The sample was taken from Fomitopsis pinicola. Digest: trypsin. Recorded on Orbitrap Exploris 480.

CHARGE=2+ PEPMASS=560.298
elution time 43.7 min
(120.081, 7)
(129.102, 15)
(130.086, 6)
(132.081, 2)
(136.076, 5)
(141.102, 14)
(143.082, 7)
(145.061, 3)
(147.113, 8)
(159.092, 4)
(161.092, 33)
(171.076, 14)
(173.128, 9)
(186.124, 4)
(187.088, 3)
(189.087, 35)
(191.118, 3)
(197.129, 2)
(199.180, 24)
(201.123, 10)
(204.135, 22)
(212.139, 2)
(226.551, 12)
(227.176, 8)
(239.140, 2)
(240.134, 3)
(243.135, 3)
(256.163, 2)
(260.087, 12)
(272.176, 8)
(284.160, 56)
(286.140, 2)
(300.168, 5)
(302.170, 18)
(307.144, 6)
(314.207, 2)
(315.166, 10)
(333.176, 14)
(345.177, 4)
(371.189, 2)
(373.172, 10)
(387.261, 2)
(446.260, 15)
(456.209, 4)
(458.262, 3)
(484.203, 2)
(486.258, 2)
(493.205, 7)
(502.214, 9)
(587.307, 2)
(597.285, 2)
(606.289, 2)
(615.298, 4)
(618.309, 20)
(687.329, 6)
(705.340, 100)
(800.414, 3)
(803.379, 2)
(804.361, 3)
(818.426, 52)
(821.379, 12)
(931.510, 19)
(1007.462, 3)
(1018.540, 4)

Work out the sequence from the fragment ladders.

With m/z 560.298 and charge 2+, the precursor has a neutral mass of 1118.581 Da.

From a start of water plus a proton (19.018), the y ions read from the C-terminal end:
y1 147.113: +128.095 = K
y2 204.135: +57.022 = G
y3 333.176: +129.041 = E
y4 446.260: +113.084 = L/I
y6 618.309: +172.049 = a gap, perhaps D + G
y7 705.340: +87.031 = S
y8 818.426: +113.086 = L/I
y9 931.510: +113.084 = L/I
y10 1018.540: +87.030 = S
Gap between the last y ion and the whole peptide (MH+): 101.05 = T

b series read N-terminus first; origin at a proton (1.007):
b2 189.087: +188.080 = a gap, perhaps G + M, or S + T
b3 302.170: +113.083 = L/I

Result: TSLLS[172.049]LEGK, incomplete where a mass is shown. Read L as L or I.

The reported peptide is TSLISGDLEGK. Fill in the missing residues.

172.049 Da is GD, whose residues add up to 172.048.
Calculated mass 1118.582 Da; observed 1118.581 Da.

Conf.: firm, 99%
Peak assignments: y(1) at 147.113, y(2) at 204.135, y(3) at 333.176, y(4) at 446.260, y(6) at 618.309, y(7) at 705.340, y(8) at 818.426, y(9) at 931.510, y(10) at 1018.540, b(2) at 189.087, b(3) at 302.170, y(1)-H2O at 129.102, y(1)-NH3 at 130.086, y(2)-H2O at 186.124, y(3)-H2O at 315.166, y(7)-H2O at 687.329, y(8)-H2O at 800.414, b(2)-H2O at 171.076, b(3)-H2O at 284.160, a(2) at 161.092, int. SG at 145.061, int. SL-CO at 173.128, int. LI-CO at 199.180, int. SL at 201.123, int. LI at 227.176, int. LE at 243.135, int. SGD at 260.087, int. GDL at 286.140, int. SLI at 314.207, int. ISGD at 373.172
Apparently also in the isolation window: LWNTLGEC(cam)K, 2+, precursor 560.78. Ions: b(2) at 300.168, y(2) at 307.144, y(4) at 493.205, y(5) at 606.289, y(7) at 821.379, y(8) at 1007.462